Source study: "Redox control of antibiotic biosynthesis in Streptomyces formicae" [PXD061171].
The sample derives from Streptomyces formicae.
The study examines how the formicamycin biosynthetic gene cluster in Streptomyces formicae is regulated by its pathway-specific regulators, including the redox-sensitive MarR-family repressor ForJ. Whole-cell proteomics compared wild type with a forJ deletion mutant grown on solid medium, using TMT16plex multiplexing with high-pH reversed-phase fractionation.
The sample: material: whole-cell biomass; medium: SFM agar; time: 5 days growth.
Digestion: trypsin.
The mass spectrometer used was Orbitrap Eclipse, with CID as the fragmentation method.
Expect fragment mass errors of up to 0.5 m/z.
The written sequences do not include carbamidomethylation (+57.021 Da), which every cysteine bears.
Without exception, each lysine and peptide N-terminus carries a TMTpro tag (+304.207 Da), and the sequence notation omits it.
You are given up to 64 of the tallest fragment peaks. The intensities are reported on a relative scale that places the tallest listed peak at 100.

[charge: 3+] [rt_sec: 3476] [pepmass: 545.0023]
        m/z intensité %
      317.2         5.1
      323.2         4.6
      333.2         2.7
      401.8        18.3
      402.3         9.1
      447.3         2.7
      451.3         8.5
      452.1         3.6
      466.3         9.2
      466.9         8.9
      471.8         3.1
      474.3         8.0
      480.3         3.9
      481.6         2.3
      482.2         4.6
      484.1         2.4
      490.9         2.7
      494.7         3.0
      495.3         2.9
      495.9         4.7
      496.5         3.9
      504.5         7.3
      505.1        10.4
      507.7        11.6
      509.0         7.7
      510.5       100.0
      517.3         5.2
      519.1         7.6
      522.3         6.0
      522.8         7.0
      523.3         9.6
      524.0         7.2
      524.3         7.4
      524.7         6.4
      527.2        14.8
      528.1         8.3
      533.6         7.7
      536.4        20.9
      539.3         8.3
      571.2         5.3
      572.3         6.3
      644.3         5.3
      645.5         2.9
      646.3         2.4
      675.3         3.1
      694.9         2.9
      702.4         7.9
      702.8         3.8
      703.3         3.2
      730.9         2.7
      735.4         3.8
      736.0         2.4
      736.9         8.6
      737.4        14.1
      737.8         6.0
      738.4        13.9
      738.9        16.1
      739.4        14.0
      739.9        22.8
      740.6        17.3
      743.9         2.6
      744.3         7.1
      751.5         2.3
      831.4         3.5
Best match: RLLDEGPPK
Confidence in the match: 90%
Modified residues: only the fixed ones
Formula: C61[13C]14H127N15[15N]4O20
Calculated mass: 1631.9856 Da
Precursor error: -0.3 ppm
Bonds covered: 3 of 8
From protein: Putative MutT/nudix-family hydrolase (KY5_5784, A0A291QGS0)
Residues: 157-165
Protein's organism: Streptomyces formicae
Order not shown by the fragments: R1-D4, G6-P8
Fragment assignments: b(4) 2+ = 401.8; y(1) = 451.3; b(5) 2+ = 466.3; precursor-H2O 3+ = 539.3; y(4) = 702.4